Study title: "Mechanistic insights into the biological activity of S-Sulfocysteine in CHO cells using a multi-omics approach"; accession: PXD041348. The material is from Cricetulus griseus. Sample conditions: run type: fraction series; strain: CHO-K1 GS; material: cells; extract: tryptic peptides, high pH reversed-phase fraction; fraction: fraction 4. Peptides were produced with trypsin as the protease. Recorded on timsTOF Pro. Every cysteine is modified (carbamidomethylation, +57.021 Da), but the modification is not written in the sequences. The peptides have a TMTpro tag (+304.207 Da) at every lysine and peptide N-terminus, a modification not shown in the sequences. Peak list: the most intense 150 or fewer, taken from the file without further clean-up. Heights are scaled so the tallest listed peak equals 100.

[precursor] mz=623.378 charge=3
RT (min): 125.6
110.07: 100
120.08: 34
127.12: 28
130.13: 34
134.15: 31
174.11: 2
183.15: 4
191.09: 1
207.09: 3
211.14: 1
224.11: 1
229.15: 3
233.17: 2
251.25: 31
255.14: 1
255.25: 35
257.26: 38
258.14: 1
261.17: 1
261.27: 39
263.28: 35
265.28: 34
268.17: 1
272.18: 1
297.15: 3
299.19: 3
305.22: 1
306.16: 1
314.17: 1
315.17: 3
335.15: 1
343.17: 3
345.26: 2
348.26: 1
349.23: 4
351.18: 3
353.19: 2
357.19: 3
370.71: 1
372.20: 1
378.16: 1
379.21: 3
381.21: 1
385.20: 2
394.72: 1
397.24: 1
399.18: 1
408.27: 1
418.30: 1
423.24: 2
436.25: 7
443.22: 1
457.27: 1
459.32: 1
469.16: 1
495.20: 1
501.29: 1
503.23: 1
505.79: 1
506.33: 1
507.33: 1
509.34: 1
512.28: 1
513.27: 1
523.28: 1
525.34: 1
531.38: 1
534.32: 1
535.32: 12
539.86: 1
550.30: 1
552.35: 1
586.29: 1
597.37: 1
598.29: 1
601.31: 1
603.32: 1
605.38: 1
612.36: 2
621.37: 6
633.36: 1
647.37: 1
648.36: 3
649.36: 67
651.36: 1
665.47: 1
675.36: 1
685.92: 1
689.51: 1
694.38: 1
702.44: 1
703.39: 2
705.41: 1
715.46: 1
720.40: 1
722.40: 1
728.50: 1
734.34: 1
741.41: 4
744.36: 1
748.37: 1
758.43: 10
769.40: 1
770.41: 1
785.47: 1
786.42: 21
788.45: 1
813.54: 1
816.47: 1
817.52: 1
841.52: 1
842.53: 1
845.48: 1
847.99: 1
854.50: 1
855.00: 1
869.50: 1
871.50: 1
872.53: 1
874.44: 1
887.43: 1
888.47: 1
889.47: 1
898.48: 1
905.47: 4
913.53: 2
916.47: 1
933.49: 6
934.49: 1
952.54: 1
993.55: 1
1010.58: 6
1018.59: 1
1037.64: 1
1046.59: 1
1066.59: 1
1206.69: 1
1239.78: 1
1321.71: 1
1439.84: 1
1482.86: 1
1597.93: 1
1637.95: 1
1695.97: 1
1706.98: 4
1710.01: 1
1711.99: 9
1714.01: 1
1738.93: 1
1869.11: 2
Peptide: ILNGRPPLGFLNPR, 90%
Mods: only the fixed ones | Formula: C80[13C]7H143N23[15N]2O20 | Matched intensity: 21% | Backbone bonds with an ion: 8 of 13 | Neutral mass: 1867.112 Da
Peak identities:
  120.08 Imm-F
  127.12 tag reporter
  130.13 tag reporter
  134.15 tag reporter
  255.14 y2-NH3+
  315.17 y5-NH3++
  418.30 b1+
  457.27 y8++
  505.79 y9++
  531.38 b2+
  612.36 y11++
  702.44 b4+
  703.39 y6+
  816.47 y7+
  841.52 b5-NH3+
  842.53 b5-NH3+ isotope
  913.53 y8+
  993.55 y9-NH3+
  1010.58 y9+
  1206.69 y11-NH3+